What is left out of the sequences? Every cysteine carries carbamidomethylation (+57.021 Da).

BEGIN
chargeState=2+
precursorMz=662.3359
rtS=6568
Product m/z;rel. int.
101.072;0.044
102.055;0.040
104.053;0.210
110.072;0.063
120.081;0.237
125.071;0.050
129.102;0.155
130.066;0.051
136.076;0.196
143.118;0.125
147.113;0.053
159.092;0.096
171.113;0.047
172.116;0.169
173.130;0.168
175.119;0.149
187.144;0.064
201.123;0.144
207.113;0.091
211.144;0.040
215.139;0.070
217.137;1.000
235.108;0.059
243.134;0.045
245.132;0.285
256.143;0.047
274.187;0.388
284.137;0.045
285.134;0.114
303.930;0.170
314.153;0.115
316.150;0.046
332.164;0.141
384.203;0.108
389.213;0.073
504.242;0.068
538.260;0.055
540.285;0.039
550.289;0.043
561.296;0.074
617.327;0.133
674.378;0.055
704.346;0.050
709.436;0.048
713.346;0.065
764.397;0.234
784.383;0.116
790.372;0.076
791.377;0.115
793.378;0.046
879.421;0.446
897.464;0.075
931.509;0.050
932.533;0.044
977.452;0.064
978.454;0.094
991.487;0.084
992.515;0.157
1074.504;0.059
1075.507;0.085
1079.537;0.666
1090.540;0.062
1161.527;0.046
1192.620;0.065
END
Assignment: MLSLDFLDDVR (99%)
Modified residues: none
Elemental formula: C58H94N14O19S
Monoisotopic mass: 1322.6540 Da
Intensity explained: 56%
Cleavages seen: 10 of 10
Peak identities: M immonium (104.05) | F immonium (120.08) | LS-CO internal (173.13) | y1 (175.12) | LS internal (201.12) | a2 (217.14) | b2 (245.13) | y2 (274.19) | b3-H2O (314.15) | SLD internal (316.15) | b3 (332.16) | y3 (389.21) | y4 (504.24) | y5 (617.33) | y6 (764.40) | y7 (879.42) | y9 (1079.54) | y10 (1192.62)

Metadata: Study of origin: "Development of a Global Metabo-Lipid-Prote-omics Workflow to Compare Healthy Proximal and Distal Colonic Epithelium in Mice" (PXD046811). The sample comes from Mus musculus. Experimental condition: genotype: wild type; health: healthy. Digestion enzyme: trypsin. Peptides were fragmented with HCD and the spectra were recorded on Q Exactive HF-X.